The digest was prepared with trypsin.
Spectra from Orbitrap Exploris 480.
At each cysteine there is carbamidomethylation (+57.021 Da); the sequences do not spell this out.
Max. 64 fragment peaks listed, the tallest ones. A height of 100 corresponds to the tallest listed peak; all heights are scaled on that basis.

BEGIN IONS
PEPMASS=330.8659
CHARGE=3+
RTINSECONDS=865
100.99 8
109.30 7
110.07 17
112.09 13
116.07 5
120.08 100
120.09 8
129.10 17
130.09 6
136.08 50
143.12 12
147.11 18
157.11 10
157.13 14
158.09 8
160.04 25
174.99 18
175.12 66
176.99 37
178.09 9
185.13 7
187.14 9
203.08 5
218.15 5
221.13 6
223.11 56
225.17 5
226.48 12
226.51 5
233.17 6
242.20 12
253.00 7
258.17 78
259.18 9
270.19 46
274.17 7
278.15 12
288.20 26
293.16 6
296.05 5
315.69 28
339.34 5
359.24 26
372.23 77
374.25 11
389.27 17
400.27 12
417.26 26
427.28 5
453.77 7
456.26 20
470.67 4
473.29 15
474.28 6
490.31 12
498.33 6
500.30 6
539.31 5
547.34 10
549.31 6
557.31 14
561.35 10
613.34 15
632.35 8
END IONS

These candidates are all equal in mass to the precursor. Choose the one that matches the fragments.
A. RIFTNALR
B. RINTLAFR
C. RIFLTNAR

It's A: RIFTNALR.

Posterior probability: 99%
Fragment assignments: immonium R-NH3 at 112.09, immonium F at 120.08, y1-H2O at 157.11, y1-NH3 at 158.09, y1 at 175.12, a2 at 242.20, b2 at 270.19, y2 at 288.20, y3 at 359.24, a3 at 389.27, b3 at 417.26, y4-NH3 at 456.26, y4 at 473.29, b4-H2O at 500.30, y5-NH3 at 557.31, b5 at 632.35